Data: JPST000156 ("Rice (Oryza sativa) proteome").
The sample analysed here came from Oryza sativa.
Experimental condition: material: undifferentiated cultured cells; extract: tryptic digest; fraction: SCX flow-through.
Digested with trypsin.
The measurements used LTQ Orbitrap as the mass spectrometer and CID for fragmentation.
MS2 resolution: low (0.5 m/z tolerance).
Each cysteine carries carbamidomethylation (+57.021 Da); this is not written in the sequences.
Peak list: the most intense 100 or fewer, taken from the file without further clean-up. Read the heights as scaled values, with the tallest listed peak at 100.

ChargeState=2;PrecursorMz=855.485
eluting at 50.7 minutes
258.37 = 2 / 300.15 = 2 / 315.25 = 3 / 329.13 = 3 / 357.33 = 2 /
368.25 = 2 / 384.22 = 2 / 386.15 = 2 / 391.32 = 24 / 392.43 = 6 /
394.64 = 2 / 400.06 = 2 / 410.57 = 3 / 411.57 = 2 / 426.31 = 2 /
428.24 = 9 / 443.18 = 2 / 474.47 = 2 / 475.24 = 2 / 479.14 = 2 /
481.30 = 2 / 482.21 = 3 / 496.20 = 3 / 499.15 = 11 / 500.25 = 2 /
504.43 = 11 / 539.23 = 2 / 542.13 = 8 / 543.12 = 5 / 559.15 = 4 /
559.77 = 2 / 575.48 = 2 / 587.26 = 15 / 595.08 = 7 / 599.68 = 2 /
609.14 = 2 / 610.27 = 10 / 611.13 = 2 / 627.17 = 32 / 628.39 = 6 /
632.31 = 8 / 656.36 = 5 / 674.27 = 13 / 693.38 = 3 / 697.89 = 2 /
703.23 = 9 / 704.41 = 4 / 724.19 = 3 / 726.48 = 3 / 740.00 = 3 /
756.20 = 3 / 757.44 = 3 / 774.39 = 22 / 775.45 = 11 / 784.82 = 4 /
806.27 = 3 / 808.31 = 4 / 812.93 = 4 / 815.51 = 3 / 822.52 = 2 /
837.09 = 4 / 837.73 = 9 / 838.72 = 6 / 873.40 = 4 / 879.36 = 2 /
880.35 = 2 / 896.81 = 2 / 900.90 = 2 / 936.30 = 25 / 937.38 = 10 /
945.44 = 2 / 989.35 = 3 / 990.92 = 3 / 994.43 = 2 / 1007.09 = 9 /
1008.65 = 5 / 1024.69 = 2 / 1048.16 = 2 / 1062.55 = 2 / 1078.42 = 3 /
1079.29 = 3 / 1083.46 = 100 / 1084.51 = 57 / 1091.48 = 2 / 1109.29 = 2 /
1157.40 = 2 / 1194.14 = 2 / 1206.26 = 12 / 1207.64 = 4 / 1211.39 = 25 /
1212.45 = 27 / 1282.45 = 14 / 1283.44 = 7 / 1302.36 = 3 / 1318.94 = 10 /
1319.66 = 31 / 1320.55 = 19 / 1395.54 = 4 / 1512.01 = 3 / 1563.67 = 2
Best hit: AQDLAQPLVAAQIPFK (99%)
Mods: none
Cleavages seen: 10 of 15
Order not fixed by the main ion series: A1-L4, P14-K16
Labelled peaks: y3 at 391.32, y3+i at 392.43, a4 at 400.06, b4 at 428.24, b5-NH3 at 482.21, b5 at 499.15, b5+i at 500.25, y4 at 504.43, y10²⁺ at 542.13, b6-H2O at 609.14, b6-NH3 at 610.27, b6-NH3+i at 611.13, b6 at 627.17, y5 at 632.31, y6 at 703.23, y6+i at 704.41, b7 at 724.19, y7 at 774.39, y7+i at 775.45, y8 at 873.40, b9 at 936.30, b9+i at 937.38, b10-H2O at 989.35, b11 at 1078.42, b11+i at 1079.29, y10 at 1083.46, y10+i at 1084.51, y11 at 1211.39, y12 at 1282.45, y12+i at 1283.44, b13 at 1319.66, b13+i at 1320.55